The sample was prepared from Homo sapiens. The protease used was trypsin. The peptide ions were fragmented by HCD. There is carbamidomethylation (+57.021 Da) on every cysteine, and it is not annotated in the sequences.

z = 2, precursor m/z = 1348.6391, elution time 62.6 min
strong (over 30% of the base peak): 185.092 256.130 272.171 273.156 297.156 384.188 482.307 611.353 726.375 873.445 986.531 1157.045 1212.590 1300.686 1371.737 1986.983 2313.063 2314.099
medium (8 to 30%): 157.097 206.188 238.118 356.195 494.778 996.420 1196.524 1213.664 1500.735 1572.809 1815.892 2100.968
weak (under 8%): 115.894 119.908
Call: SPAQPDDGIDEAEASNLLFDEPIPR
Confidence: almost certain
Alternatives: none close
Modifications: none; Calculated mass: 2695.2613 Da; Explained intensity: 79%; Organism: Homo sapiens
Annotation: 157.097 a(2); 185.092 b(2); 238.118 b(3)-H2O; 256.130 b(3); 272.171 y(2); 297.156 internal-PAQ; 356.195 a(4); 384.188 b(4); 482.307 y(4); 611.353 y(5); 726.375 y(6); 873.445 y(7); 986.531 y(8); 996.420 b(10); 1157.045 y(21)(2+); 1196.524 b(12); 1213.664 y(10); 1300.686 y(11); 1371.737 y(12); 1815.892 y(16); 2313.063 y(21)